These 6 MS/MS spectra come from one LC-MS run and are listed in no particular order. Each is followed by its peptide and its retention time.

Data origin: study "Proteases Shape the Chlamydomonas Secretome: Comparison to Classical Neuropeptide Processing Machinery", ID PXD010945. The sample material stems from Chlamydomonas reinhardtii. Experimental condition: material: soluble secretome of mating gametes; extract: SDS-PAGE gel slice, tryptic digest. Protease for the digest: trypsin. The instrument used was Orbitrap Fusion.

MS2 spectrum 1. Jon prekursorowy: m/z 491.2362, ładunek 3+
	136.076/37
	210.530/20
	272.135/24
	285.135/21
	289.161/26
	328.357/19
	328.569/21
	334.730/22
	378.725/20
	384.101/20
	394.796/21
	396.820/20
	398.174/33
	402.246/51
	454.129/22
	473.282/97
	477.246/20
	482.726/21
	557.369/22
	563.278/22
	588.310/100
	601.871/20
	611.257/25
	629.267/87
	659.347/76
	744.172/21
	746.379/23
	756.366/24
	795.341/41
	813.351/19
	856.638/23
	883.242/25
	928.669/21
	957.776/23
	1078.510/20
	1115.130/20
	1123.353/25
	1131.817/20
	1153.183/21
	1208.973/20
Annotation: 289.161 [y2] | 402.246 [y3] | 473.282 [y4] | 588.310 [y5] | 659.347 [y6] | 746.379 [y7] | 629.267 [b6] | 813.351 [b8] | 272.135 [y2-17] | 611.257 [b6-18] | 795.341 [b8-18] | 398.174 [b8-18(2+)] | 285.135 [int(HF)]
Leading candidate: AAHFSDPSADAINR, 0.99
Eluted at 46.2 min

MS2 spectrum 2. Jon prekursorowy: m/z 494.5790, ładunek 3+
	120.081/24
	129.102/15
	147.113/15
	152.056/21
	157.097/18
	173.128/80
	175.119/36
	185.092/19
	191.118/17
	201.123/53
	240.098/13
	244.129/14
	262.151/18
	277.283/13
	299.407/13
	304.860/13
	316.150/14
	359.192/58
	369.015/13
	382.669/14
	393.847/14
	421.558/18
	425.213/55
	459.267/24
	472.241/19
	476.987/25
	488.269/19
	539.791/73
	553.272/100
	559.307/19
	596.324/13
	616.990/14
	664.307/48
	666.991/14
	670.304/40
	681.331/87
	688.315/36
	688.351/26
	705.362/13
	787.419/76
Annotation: 175.119 [y1] | 262.151 [y2] | 425.213 [y3] | 553.272 [y4] | 681.331 [y5] | 244.129 [b2] | 472.241 [b4] | 688.315 [b6] | 664.307 [y5-17] | 670.304 [b6-18]
Leading candidate: DKDLDTLQQYSR, 0.99
Eluted at 55.1 min

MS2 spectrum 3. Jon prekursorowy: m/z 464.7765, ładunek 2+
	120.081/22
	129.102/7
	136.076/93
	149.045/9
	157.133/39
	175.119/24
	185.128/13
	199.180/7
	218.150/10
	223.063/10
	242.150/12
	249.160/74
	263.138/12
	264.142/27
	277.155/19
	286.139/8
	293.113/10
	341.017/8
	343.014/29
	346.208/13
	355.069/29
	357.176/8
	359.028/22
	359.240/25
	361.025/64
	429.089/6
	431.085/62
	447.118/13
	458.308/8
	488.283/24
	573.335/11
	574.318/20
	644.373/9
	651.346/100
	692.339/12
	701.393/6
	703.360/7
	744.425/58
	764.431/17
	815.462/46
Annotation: 218.150 [y2] | 346.208 [y3] | 574.318 [y5] | 744.425 [y7] | 815.462 [y8] | 185.128 [b2] | 242.150 [b3] | 129.102 [y1-18] | 764.431 [b8-18] | 157.133 [a2] | 286.139 [int(GID)] | 357.176 [int(DLQ)]
Leading candidate: IAGIDLQAK, 0.99
Eluted at 62.5 min

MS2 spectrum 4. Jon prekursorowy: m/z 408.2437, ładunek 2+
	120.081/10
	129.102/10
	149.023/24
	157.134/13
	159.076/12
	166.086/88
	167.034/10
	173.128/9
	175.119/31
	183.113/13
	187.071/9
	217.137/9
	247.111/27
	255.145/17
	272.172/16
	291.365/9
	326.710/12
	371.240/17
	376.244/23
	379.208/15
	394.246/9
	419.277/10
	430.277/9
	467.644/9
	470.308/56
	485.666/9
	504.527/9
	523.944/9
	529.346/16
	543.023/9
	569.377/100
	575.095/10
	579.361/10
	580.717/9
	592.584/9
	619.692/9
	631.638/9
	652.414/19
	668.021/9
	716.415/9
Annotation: 175.119 [y1] | 272.172 [y2] | 371.240 [y3] | 470.308 [y4] | 569.377 [y5] | 716.415 [y6] | 247.111 [b2] | 255.145 [y2-17] | 652.414 [y6-64] | 183.113 [b2-64] | 376.244 [precursor-64(2+)]
Leading candidate: VM(+15.99)VVVPR, 0.99
Eluted at 48.9 min

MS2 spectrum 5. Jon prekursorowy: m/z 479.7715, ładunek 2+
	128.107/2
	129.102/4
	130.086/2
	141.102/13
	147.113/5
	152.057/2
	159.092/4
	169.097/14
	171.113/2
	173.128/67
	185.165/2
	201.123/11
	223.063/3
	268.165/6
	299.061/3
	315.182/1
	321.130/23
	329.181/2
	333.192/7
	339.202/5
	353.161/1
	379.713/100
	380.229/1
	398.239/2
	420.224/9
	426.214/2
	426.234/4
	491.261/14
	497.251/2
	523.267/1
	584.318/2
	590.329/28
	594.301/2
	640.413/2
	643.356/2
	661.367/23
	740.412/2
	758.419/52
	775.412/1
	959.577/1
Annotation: 147.113 [y1] | 333.192 [y2] | 420.224 [y3] | 491.261 [y4] | 590.329 [y5] | 661.367 [y6] | 758.419 [y7] | 379.713 [y7(2+)] | 201.123 [b2] | 129.102 [y1-18] | 130.086 [y1-17] | 315.182 [y2-18] | 643.356 [y6-18] | 740.412 [y7-18] | 173.128 [a2] | 141.102 [int(PA-28)] | 169.097 [int(PA)] | 171.113 [int(AV)] | 268.165 [int(PAV)] | 329.181 [int(AVAS)] | 339.202 [int(PAVA)] | 426.234 [int(PAVAS)] | 159.092 [imm. W]
Leading candidate: SLPAVASWK, 0.99
Eluted at 72.7 min

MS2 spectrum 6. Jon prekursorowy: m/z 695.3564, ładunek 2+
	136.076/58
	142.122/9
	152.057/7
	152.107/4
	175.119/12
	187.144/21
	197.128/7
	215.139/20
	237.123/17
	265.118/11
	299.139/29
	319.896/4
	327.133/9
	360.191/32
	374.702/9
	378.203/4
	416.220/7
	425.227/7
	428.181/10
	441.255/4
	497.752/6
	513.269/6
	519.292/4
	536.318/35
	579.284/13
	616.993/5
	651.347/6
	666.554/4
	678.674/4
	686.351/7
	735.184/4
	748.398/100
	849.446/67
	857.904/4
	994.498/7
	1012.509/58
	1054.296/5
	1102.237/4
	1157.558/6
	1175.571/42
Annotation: 175.119 [y1] | 536.318 [y4] | 651.347 [y5] | 748.398 [y6] | 374.702 [y6(2+)] | 849.446 [y7] | 425.227 [y7(2+)] | 1012.509 [y8] | 1175.571 [y9] | 215.139 [b2] | 378.203 [b3] | 519.292 [y4-17] | 416.220 [y7-18(2+)] | 994.498 [y8-18] | 497.752 [y8-18(2+)] | 1157.558 [y9-18] | 579.284 [y9-18(2+)] | 197.128 [b2-18] | 360.191 [b3-18] | 187.144 [a2] | 686.351 [precursor-18(2+)] | 237.123 [int(TY-28)] | 265.118 [int(TY)] | 299.139 [int(YY-28)] | 327.133 [int(YY)] | 428.181 [int(TYY)] | 136.076 [imm. Y]
Leading candidate: LTYYTPDYVVR, 0.99
Eluted at 79.1 min